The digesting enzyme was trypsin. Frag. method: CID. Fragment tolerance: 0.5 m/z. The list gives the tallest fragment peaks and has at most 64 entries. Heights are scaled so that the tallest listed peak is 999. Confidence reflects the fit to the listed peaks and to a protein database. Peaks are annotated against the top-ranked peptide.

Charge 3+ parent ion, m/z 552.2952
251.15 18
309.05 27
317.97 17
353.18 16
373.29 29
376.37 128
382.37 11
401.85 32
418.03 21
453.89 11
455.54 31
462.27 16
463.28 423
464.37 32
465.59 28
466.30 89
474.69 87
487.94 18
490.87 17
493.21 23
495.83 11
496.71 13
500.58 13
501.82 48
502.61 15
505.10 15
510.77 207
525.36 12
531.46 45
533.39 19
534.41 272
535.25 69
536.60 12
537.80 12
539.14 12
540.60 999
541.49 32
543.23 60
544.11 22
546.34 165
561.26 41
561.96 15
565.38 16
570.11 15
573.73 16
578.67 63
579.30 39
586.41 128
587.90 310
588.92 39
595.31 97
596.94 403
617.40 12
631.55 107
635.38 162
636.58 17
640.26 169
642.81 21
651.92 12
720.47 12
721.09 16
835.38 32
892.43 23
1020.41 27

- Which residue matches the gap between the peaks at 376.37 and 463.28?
  gap=86.91; residue=serine (S); residue mass=87.03

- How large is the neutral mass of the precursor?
  From (m/z − 1.00728) × 3 we get 1653.864 Da.

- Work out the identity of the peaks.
  y2 463.28
b12^2 596.94
b12-H2O^2 587.90
y3 534.41
b10^2 510.77
b13^2 640.26
y4 635.38
y1 376.37
y10-H2O^2 586.41
b13-H2O^2 631.55
y10^2 595.31
b4 466.30
y7^2 or y12-H2O^3 474.69
y3 M+1 535.25
b10-H2O^2 501.82
b11^2 561.26
y2 M+1 464.37
b8 835.38
b10 1020.41
b9 892.43

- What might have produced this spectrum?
  NTHLPGSQGQTASK[+229.1629] (confidence 0.99)